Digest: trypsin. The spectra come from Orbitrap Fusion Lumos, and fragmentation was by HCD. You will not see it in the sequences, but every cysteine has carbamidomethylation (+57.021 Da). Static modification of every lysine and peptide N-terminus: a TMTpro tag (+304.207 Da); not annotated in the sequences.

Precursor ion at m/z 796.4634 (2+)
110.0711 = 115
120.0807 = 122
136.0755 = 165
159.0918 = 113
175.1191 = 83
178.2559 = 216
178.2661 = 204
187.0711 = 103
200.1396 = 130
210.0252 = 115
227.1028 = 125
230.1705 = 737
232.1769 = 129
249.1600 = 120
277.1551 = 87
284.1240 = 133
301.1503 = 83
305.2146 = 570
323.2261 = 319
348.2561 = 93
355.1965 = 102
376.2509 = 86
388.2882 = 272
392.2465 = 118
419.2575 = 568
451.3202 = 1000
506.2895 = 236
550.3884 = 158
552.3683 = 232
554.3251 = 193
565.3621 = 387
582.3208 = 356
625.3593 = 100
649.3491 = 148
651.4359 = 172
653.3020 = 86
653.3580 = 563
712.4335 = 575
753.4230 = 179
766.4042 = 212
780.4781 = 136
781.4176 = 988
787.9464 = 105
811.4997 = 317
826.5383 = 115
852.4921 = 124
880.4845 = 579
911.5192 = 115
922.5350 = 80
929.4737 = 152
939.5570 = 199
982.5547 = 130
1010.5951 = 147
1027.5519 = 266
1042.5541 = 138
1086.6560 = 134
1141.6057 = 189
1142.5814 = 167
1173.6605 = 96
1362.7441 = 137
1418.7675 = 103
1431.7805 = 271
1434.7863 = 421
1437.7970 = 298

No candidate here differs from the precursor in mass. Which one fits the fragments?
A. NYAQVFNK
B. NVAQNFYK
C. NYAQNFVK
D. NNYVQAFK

(A)

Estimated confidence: confident
What each peak is:
- immonium F, 120.0807
- immonium Y, 136.0755
- intact tag, 305.2146
- b1+, 419.2575
- y1+, 451.3202
- a2+, 554.3251
- y2+, 565.3621
- b2+, 582.3208
- a3+, 625.3593
- b3+, 653.3580
- y3+, 712.4335
- a4+, 753.4230
- b4+, 781.4176
- precursor-NH3++, 787.9464
- y4+, 811.4997
- a5+, 852.4921
- b5+, 880.4845
- y5-NH3+, 922.5350
- y5+, 939.5570
- y6+, 1010.5951
- b6+, 1027.5519
- b7+, 1141.6057
- y7+, 1173.6605